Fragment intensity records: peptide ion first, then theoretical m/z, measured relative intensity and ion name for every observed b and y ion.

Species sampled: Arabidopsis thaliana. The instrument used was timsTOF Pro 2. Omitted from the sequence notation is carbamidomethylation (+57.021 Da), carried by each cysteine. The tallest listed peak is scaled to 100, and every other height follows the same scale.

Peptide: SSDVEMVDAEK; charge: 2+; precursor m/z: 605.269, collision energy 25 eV
276.155 19 y2
290.098 51 b3
389.167 24 b4
462.219 10 y4
518.209 33 b5
561.288 45 y5
649.250 48 b6
692.328 80 y6
748.318 7 b7
821.371 100 y7
863.345 40 b8
920.439 46 y8
1035.466 17 y9

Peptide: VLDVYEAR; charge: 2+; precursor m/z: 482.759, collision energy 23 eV
328.187 30 b3
538.262 56 y4
637.330 60 y5
752.357 100 y6
865.441 60 y7

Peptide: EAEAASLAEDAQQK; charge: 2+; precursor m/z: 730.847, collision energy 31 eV
401.167 100 b4
472.204 90 b5
718.337 80 y6
789.374 75 y7
989.490 45 y9
1060.527 98 y10
1260.607 73 y12